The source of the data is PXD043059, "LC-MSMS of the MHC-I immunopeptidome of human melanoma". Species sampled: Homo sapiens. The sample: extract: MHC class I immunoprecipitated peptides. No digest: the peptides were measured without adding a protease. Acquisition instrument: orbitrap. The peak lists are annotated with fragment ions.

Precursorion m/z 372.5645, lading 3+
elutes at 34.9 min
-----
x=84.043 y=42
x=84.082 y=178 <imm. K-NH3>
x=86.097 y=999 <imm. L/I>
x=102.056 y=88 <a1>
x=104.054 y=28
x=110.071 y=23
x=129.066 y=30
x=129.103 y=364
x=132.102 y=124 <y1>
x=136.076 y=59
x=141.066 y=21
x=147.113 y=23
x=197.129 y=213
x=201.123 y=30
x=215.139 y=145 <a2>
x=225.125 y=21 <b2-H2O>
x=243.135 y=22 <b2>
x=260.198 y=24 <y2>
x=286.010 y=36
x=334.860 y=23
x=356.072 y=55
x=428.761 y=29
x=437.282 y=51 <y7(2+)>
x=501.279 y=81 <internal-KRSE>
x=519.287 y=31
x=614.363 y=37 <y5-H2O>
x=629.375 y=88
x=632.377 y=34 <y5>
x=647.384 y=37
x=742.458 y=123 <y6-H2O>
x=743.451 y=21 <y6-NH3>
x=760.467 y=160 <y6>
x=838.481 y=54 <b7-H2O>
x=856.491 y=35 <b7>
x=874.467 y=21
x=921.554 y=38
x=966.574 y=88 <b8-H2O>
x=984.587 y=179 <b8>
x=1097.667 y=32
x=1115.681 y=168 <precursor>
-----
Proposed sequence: ELLKRSEKL (0.99)
Mods: none
Elemental formula: C49H90N14O15
Matched intensity: 68%
Bonds covered: 5 of 8
Taxon: Homo sapiens
Measured neutral mass: 1114.672 Da
Residues whose order the peaks leave open: E1-L2, R5-E7